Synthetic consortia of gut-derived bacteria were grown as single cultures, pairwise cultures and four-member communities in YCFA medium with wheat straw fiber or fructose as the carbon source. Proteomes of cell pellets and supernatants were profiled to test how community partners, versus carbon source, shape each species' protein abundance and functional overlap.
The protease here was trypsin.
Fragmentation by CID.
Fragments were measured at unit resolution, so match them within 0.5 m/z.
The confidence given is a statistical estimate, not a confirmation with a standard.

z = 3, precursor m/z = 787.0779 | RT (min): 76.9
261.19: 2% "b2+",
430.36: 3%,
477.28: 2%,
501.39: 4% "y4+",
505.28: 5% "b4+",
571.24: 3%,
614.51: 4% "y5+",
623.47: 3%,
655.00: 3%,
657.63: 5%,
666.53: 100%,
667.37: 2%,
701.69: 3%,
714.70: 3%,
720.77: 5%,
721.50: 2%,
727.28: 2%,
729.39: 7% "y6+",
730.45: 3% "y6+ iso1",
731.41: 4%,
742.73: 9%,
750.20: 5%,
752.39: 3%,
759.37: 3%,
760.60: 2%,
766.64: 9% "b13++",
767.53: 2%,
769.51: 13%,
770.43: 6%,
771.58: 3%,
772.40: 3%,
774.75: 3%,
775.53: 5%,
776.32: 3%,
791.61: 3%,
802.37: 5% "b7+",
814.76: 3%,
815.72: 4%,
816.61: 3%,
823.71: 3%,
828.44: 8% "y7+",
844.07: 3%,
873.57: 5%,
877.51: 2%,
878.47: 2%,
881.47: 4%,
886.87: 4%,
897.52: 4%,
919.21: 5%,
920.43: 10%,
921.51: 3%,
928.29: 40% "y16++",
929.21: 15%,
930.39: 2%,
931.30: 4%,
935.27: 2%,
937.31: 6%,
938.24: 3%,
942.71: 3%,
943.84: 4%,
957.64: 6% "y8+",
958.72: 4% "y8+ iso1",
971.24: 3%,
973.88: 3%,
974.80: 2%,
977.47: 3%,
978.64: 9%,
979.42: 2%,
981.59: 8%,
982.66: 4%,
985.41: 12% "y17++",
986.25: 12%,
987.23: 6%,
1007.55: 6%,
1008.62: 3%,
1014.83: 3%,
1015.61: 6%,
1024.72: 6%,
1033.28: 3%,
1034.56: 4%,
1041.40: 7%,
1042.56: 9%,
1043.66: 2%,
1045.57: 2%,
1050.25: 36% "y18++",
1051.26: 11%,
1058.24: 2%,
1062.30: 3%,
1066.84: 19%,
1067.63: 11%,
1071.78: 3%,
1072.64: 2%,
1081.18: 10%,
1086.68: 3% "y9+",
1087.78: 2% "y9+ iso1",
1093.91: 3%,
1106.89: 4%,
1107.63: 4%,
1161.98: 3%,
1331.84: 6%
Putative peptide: FLEDPEAPFKVEEVDLNVLR (0.99)
Mods: none
Chemical formula: C108H167N25O34
Monoisotopic mass: 2358.2107 Da
Error: +0.5 ppm
Bond coverage: 10 of 19
Species: Butyrivibrio fibrisolvens
Observed mass: 2358.212 Da